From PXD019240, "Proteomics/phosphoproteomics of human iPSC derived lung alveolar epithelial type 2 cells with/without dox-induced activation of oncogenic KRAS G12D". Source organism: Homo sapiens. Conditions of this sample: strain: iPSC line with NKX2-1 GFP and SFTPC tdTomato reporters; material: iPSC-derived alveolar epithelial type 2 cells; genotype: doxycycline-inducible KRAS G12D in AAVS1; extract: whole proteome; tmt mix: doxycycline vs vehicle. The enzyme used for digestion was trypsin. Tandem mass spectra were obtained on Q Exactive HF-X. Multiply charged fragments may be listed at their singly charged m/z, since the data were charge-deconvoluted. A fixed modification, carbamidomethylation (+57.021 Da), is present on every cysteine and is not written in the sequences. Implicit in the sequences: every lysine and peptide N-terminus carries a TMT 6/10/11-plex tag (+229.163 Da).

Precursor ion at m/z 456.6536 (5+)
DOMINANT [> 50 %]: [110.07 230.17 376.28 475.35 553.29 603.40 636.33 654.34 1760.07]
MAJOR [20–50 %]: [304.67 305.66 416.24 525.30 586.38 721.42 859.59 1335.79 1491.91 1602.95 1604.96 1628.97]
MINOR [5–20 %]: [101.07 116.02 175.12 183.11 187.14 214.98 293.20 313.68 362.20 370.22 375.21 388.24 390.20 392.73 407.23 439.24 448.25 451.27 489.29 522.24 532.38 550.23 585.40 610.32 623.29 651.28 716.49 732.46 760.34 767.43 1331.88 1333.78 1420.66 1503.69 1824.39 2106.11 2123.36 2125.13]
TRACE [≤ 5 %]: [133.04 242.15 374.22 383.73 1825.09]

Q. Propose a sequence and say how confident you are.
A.
* CCTHCKDTLLKR: high

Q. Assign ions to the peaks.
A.
mz,ion
110.07,imm(H)
230.17,intact tag
1491.91,y8+
859.59,y5+
1628.97,y9+
175.12,y1+
390.20,b1+
1420.66,b7+
550.23,b2+
532.38,y2+
651.28,b3+
362.20,a1+
1331.88,y7+
1503.69,b8-H2O+
623.29,a3+
522.24,a2+
133.04,imm(C(cam))

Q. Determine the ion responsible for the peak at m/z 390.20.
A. m/z 390.20 is assigned as b1+, that is, the first residue (C), charge 1+.